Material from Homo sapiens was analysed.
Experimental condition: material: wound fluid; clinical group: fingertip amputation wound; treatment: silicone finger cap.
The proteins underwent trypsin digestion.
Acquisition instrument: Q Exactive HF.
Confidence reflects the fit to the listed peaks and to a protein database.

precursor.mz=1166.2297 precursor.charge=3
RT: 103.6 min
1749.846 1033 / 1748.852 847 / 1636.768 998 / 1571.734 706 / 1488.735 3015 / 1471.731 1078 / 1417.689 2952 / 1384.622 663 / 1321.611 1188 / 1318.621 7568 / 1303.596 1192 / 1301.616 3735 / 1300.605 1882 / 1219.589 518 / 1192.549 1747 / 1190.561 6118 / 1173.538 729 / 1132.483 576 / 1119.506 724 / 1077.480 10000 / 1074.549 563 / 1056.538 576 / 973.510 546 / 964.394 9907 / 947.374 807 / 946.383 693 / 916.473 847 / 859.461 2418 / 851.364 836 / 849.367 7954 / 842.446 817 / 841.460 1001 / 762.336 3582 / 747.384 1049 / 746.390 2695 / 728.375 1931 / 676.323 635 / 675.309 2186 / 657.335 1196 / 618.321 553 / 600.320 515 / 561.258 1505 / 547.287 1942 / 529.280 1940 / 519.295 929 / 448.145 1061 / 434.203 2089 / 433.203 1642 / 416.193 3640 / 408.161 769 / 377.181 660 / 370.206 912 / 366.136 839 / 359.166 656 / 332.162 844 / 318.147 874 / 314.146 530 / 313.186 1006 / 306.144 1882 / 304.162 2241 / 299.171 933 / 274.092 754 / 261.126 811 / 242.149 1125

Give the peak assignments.
1077.480 y9, 964.394 y8, 849.367 y7, 1318.621 y11, 1190.561 y10, 416.193 b5-H2O, 762.336 y6, 1488.735 y13, 1417.689 y12, 746.390 b8, 859.461 b9, 304.162 y2, 675.309 y5, 434.203 b5, 547.287 b6, 529.280 b6-H2O, 728.375 b8-H2O, 306.144 b3, 1300.605 y11-H2O, 433.203 y3, 561.258 y4, 657.335 b7-H2O, 242.149 int. IQ, 313.186 int. IQA, 841.460 b9-H2O, 299.171 int. GIQ, 519.295 a6, 370.206 int. AGIQ, 318.147 int. M[+15.9949]AV, 332.162 int. AM[+15.9949]L, 842.446 b9-NH3, 261.126 int. M[+15.9949]L, 947.374 y8-NH3, 408.161 int. M[+15.9949]LM[+15.9949], 1173.538 y10-NH3, 946.383 y8-H2O, 377.181 b4, 1056.538 b12-H2O, 1074.549 b12, 973.510 b11

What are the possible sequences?
SFAAGIQALGGTNINDAM[+15.9949]LM[+15.9949]AVQLLDSSNQEER
Probability correct: 0.99

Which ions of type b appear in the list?
b3, b4, b5, b6, b8, b9, b11 and b12.